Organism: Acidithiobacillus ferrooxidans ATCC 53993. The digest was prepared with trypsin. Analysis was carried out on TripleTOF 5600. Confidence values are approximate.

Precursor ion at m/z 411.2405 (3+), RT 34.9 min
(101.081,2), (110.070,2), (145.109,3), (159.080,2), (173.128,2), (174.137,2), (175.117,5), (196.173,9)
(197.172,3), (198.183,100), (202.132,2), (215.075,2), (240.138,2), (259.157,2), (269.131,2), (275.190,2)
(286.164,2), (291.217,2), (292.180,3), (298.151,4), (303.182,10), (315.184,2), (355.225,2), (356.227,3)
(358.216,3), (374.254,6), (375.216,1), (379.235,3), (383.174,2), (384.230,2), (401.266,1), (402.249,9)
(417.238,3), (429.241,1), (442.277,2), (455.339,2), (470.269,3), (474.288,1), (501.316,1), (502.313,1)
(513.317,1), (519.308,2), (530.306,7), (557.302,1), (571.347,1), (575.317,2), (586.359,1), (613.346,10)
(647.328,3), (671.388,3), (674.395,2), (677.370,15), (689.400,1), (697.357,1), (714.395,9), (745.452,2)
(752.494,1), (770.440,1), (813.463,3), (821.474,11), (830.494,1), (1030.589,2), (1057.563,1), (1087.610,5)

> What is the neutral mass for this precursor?
It comes to 1230.700 Da, via (m/z − 1.00728) × 3.

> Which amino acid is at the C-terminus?
Arginine, R.

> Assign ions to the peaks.
175.117: y1+ +R
417.238: y3+ +IE
830.494: y7+
1030.589: y9+ +TV
202.132: b1+ +(itraq4)-G
303.182: b2+ +T
402.249: b3+ +V
501.316: b4+ +V
613.346: y5-NH3+
714.395: y6-NH3+
813.463: y7-NH3+
384.230: b3-H2O+
174.137: a1+
374.254: a3+
145.109: intact tag

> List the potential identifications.
(itraq4)-GTVVTGRIER [secure]